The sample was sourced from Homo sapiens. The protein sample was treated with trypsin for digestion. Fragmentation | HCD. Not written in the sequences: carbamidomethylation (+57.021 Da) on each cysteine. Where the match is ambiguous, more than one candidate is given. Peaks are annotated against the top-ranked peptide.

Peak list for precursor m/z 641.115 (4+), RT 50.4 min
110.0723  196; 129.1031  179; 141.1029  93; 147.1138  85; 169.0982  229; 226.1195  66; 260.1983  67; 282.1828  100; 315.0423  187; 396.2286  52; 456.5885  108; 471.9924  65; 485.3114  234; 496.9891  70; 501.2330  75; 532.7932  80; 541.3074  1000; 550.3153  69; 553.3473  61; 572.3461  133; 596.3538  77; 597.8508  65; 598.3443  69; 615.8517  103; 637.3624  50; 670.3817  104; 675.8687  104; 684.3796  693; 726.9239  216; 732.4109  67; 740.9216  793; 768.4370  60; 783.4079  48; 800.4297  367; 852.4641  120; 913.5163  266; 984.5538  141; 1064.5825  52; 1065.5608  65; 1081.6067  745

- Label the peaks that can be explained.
  147.11: y1, 260.20: y2, 485.31: y4, 572.35: y5, 800.43: y7, 913.52: y8, 984.55: y9, 1081.61: y10, 541.31: y10(2+), 597.85: y11(2+), 501.23: b5, 615.85: b11(2+), 684.38: b12(2+), 456.59: b12(3+), 740.92: b13(2+), 550.32: b15(3+), 129.10: y1-H2O, 783.41: y7-NH3, 1064.58: y10-NH3, 532.79: y10-NH3(2+), 169.10: b2-NH3, 675.87: b12-NH3(2+), 732.41: b13-NH3(2+), 226.12: PQ internal, 282.18: IPA internal, 396.23: PALN internal, 110.07: H immonium

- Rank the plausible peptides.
  KGAEDLLRFTVHIPALNNSPQLK
Estimated probability: 99%
Close rivals: none found

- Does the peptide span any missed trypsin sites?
  Missed cleavage count: 2; located after K1 and R8.